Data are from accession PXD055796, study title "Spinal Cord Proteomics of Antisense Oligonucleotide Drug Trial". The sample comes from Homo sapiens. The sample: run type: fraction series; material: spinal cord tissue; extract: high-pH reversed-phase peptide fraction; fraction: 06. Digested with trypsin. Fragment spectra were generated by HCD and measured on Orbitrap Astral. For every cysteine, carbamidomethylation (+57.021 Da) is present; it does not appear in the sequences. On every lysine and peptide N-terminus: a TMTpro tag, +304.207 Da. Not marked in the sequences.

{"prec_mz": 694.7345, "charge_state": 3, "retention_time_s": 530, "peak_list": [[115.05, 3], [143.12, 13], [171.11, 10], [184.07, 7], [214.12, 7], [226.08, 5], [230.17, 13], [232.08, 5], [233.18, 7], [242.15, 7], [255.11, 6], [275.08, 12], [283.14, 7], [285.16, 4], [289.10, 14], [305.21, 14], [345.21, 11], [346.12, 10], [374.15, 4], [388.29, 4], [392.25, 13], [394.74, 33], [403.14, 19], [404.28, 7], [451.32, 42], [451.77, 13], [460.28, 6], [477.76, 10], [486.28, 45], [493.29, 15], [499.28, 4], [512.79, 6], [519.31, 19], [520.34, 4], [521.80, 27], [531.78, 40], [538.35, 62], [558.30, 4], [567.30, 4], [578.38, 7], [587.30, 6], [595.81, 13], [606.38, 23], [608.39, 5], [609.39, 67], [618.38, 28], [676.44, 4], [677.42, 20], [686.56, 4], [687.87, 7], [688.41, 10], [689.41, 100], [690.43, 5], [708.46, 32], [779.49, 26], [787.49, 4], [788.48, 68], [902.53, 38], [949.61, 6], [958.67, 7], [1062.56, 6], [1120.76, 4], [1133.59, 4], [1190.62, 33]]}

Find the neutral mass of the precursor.
2081.182 Da, the result of (m/z minus 1.00728) times 3.

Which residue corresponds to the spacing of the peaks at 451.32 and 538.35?
Gap 87.03: serine (S), residue mass 87.03.

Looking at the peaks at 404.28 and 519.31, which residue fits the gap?
With a residue mass of 115.03, aspartate (D) matches the gap of 115.03.

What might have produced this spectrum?
VDVAVNCAGIAVASK
Assignment confidence: very high, 99%

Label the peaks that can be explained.
451.32 = y(1), 538.35 = y(2), 609.39 = y(3), 708.46 = y(4), 779.49 = y(5), 949.61 = y(7), 404.28 = b(1), 519.31 = b(2), 618.38 = b(3), 689.41 = b(4), 788.48 = b(5), 902.53 = b(6), 1062.56 = b(7), 1133.59 = b(8), 1190.62 = b(9), 520.34 = y(2)-18, 143.12 = internal VA-28, 171.11 = internal VA, 214.12 = internal VN, 232.08 = internal CA, 242.15 = internal AGI, 275.08 = internal NC, 285.16 = internal AVN, 289.10 = internal CAG, 346.12 = internal NCA, 374.15 = internal VNC, 403.14 = internal NCAG, 305.21 = cleaved tag

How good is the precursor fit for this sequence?
Calculation gives m/z 694.7339, hence an error of +0.8 ppm.

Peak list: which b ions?
b1, b2, b3, b4, b5, b6, b7, b8 and b9.

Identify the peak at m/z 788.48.
Ion b(5) is the peak at m/z 788.48: the first 5 residues (VDVAV), charge 1+.

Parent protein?
3-hydroxyacyl-CoA dehydrogenase type-2 (HSD17B10, Q99714), residues 85 to 99.